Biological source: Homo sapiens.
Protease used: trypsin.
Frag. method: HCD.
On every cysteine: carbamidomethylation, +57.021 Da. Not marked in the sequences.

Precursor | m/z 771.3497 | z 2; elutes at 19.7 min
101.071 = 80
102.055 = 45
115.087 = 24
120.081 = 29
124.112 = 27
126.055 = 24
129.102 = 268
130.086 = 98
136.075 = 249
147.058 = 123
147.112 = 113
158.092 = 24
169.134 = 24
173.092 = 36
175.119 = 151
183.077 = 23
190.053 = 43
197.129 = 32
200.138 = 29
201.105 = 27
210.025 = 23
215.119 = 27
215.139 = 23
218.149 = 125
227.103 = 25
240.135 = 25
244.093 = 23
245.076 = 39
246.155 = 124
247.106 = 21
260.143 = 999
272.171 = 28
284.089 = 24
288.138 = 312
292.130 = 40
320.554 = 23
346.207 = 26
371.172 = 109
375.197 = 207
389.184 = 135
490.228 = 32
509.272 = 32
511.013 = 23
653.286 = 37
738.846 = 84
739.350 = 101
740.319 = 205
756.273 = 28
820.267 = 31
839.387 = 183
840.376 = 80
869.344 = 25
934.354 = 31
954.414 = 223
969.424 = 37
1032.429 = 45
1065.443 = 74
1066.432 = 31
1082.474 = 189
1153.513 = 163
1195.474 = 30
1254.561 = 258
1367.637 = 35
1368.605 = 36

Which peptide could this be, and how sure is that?
[Carbamyl]-MLTAQDVSYDEAR 99%

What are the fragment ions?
{"y1": 175.119, "y2": 246.155, "y3": 375.197, "y4": 490.228, "y5": 653.286, "y6": 740.319, "y7": 839.387, "y8": 954.414, "y9": 1082.474, "y10": 1153.513, "y11": 1254.561, "y12": 1367.637, "b2": 288.138, "b3": 389.184, "y1-NH3": 158.092, "y9-NH3": 1065.443, "b3-H2O": 371.172, "a1": 147.058, "a2": 260.143, "internal-TA": 173.092, "internal-LT-H2O": 197.129, "internal-LT": 215.139, "internal-QD": 244.093, "internal-DE": 245.076, "Imm-Q": 101.071, "Imm-E": 102.055, "Imm-Y": 136.075}

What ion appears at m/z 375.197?
The ion observed at m/z 375.197 is y3. It represents the last 3 residues (EAR), charge 1+.